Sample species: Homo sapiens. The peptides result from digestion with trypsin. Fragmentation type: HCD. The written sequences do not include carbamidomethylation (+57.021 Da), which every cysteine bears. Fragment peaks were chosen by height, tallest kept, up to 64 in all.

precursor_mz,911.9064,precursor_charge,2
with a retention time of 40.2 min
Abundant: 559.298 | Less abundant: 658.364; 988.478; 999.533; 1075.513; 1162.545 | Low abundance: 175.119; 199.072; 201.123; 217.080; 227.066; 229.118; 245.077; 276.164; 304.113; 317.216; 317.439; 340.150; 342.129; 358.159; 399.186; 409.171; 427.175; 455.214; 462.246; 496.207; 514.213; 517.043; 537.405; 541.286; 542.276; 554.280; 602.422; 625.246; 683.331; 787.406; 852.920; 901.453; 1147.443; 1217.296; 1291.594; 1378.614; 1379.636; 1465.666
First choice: EDLSSESSSNEVPWTR
Conf.: very strong
Other candidates: none
Mods: none | Molecular formula: C75H115N21O32 | Calculated monoisotopic mass: 1821.8017 Da | Bonds covered: 14 of 15 | From protein: Protein FAM221B (FAM221B, A6H8Z2) | Residues: 126-141 | Neutral mass: 1821.798 Da | Residues the ladder does not order: E1-D2
Labelled peaks: 175.119 [y1], 276.164 [y2], 462.246 [y3], 559.298 [y4], 658.364 [y5], 787.406 [y6], 901.453 [y7], 988.478 [y8], 1075.513 [y9], 1162.545 [y10], 1291.594 [y11], 1378.614 [y12], 1465.666 [y13], 245.077 [b2], 358.159 [b3], 541.286 [y4-H2O], 542.276 [y4-NH3], 227.066 [b2-H2O], 340.150 [b3-H2O], 427.175 [b4-H2O], 514.213 [b5-H2O], 1147.443 [b11-H2O], 217.080 [a2], 201.123 [int. LS], 229.118 [int. DL], 304.113 [int. SSE]